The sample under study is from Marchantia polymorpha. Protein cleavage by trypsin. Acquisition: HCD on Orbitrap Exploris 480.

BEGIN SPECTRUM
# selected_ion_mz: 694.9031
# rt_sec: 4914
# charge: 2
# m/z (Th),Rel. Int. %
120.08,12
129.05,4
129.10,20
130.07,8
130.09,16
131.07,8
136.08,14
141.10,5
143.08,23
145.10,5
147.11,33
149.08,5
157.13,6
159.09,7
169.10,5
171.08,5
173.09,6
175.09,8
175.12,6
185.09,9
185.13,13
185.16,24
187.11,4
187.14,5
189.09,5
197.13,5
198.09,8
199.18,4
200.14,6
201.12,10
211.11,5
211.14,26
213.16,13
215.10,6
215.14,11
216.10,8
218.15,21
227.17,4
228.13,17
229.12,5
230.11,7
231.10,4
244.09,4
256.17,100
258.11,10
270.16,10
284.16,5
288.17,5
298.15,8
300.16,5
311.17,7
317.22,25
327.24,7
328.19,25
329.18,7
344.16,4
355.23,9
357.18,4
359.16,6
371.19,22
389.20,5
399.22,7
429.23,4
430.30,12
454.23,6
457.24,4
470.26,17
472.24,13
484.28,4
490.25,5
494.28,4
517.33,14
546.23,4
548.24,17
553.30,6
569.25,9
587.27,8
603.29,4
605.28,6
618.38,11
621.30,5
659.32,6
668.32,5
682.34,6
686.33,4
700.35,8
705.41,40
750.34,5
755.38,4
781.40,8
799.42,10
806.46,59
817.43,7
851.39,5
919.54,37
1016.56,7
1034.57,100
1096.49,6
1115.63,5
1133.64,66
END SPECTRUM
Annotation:
256.17: b(3)
1034.57: y(10)
1133.64: y(11)
806.46: y(8)
705.41: y(7)
919.54: y(9)
147.11: y(1)
317.22: y(3)
328.19: internal IVD
185.16: internal IV-CO
143.08: b(2)
218.15: y(2)
129.10: y(1)-H2O
470.26: b(5)
130.09: y(1)-NH3
517.33: y(5)
213.16: internal IV
185.13: internal AI
430.30: y(4)
215.14: internal LT
618.38: y(6)
201.12: y(2)-NH3
355.23: b(4)
399.22: internal AIVD
327.24: a(4)
1016.56: y(10)-H2O
215.10: internal VD
157.13: internal AI-CO
200.14: y(2)-H2O
229.12: internal DL
1115.63: y(11)-H2O
187.14: internal LT-CO
197.13: internal LT-H2O
389.20: internal STSI
171.08: internal TS-H2O
189.09: internal TS
429.23: internal VDLT
187.11: internal VD-CO
Sequences that fit:
* AAIVDLTSTSIVAK [confident]
Modifications: none
Molecular formula: C61H109N15O21
Theoretical neutral mass: 1387.7922 Da
Precursor error: -0.4 ppm
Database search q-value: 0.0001
Residues the ladder does not order: none